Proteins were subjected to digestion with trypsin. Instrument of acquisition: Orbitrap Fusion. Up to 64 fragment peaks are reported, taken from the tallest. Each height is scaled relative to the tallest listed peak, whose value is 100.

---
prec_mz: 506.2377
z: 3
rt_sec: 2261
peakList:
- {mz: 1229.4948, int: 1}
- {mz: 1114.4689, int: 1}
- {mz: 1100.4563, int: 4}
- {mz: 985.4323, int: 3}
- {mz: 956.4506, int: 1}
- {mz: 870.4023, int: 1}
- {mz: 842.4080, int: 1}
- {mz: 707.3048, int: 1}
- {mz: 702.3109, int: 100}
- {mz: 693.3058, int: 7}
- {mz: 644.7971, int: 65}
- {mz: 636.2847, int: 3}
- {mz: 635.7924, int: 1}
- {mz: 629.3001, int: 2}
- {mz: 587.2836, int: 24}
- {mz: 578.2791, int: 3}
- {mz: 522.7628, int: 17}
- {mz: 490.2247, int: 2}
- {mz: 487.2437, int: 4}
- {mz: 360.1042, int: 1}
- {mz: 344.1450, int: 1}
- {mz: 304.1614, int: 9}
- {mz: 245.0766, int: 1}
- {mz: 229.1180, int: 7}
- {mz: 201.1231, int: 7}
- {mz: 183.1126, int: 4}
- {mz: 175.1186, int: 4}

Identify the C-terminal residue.
R (arginine).

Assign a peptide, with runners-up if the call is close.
{"IDDEANNVRGEER": 0.99}

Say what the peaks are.
  175.1186 y1 +R
  304.1614 y2 +E
  490.2247 y4 +GE
  487.2437 y8^2+
  522.7628 y9^2+ +A
  587.2836 y10^2+ +E
  644.7971 y11^2+ +D
  702.3109 y12^2+ +D
  229.1180 b2 +ID
  344.1450 b3 +D
  629.3001 y5-NH3
  842.4080 y7-NH3
  956.4506 y8-NH3
  578.2791 y10-H2O^2+
  635.7924 y11-H2O^2+
  636.2847 y11-NH3^2+
  693.3058 y12-H2O^2+
  201.1231 a2
  245.0766 internal DE
  360.1042 internal DDE